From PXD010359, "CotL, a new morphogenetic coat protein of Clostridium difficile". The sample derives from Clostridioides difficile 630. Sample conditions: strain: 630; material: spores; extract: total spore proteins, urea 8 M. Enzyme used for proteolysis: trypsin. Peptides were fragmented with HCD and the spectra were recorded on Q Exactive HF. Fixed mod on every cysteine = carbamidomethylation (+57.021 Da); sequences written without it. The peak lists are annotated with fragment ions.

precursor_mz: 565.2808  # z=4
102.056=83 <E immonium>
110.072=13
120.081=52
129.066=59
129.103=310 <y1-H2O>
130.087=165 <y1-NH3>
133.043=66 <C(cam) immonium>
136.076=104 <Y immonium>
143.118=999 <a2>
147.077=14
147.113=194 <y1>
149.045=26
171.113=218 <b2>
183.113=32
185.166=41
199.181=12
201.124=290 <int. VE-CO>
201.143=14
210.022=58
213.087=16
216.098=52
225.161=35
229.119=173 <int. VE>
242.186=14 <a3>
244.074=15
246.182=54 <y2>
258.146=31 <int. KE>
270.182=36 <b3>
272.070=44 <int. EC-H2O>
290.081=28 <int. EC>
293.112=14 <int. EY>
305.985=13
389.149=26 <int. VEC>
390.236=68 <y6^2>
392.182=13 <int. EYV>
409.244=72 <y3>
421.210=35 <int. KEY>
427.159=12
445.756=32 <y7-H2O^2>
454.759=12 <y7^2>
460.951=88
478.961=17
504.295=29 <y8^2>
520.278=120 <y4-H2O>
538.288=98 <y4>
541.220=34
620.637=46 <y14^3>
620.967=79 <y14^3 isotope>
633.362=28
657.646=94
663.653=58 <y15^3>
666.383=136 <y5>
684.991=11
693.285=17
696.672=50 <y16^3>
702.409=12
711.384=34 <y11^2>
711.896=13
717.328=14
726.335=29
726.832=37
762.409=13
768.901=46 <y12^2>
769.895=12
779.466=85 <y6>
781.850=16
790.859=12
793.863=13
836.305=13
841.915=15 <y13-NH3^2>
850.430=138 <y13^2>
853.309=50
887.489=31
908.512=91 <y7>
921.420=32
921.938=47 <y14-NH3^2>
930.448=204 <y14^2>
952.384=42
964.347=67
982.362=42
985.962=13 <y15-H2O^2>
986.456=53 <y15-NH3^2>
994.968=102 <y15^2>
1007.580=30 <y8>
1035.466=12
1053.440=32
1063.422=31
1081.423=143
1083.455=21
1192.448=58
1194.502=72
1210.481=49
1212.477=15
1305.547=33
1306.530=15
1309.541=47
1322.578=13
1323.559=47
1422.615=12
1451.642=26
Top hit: GLVECYDREEVEIKEYVK (prob. 0.99)
Modifications: only the fixed ones | Formula: C99H156N24O34S | Monoisotopic mass: 2257.0936 Da | Precursor mass error: +0.2 ppm | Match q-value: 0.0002 | Source protein: Indolepyruvate oxidoreductase subunit IorA (iorA, Q181W5) | Protein positions: 168-185 | Species: Clostridioides difficile | Measured neutral mass: 2257.094 Da | Order not fixed by the main ion series: G1-L2, R8-E10